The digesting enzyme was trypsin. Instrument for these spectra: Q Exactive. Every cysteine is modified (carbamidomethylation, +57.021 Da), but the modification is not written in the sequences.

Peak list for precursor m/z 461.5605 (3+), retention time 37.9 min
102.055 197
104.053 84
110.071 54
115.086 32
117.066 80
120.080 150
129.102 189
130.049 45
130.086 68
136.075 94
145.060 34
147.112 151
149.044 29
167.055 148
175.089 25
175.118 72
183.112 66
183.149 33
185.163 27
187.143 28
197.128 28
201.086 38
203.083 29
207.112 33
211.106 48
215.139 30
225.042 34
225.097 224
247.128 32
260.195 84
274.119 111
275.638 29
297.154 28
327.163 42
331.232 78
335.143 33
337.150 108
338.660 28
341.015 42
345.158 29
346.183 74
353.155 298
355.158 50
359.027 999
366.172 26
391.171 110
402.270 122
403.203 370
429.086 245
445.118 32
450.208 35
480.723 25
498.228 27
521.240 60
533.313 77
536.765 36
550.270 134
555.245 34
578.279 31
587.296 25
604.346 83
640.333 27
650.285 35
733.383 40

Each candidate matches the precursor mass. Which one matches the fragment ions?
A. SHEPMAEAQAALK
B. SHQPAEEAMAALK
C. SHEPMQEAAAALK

The answer is B.

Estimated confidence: 99%
Explained peaks: 147.112 y1; 260.195 y2; 331.232 y3; 402.270 y4; 533.313 y5; 604.346 y6; 733.383 y7; 225.097 b2; 353.155 b3; 450.208 b4; 521.240 b5; 650.285 b6; 129.102 y1-H2O; 130.086 y1-NH3; 335.143 b3-H2O; 274.119 internal-AMA; 297.154 internal-QPA; 345.158 internal-AMAA; 102.055 Imm-E; 104.053 Imm-M; 110.071 Imm-H